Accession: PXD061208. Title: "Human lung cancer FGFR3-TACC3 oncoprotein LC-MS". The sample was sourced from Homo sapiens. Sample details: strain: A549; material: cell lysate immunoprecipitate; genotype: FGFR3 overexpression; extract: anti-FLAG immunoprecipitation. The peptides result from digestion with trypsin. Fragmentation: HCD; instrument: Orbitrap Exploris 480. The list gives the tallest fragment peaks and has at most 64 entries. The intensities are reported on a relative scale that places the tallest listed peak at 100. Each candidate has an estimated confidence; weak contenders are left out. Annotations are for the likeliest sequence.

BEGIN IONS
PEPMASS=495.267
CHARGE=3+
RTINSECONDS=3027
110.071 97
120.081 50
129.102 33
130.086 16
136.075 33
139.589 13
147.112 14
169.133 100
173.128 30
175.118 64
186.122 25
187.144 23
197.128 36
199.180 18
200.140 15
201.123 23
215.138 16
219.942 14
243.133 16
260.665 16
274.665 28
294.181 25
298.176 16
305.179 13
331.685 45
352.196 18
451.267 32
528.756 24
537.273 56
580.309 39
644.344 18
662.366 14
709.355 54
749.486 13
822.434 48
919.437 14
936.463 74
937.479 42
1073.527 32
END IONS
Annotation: 110.071 -> H immonium, 136.075 -> Y immonium, 169.133 -> a(2), 173.128 -> int VT-CO, 175.118 -> y(1), 187.144 -> int TI-CO, 197.128 -> b(2), 201.123 -> int VT, 215.138 -> int TI, 243.133 -> int LE, 274.665 -> b(5)++, 298.176 -> b(3), 331.685 -> b(6)++, 352.196 -> int TIH, 451.267 -> y(3), 528.756 -> y(8)-NH3++, 537.273 -> y(8)++, 580.309 -> y(4), 644.344 -> y(10)++, 662.366 -> b(6), 709.355 -> y(5), 822.434 -> y(6), 919.437 -> y(7)-NH3, 936.463 -> y(7), 1073.527 -> y(8)
Assignment: PVTIHNLEEYLR
Certainty: 0.99
Lower-ranked matches: -
Calculated monoisotopic mass: 1482.7831 Da
Explained intensity: 76%
Backbone bonds with an ion: 9 of 11
Taxon: Homo sapiens
Measured neutral mass: 1482.779 Da
Residues whose order the peaks leave open: P1-V2, Y10-L11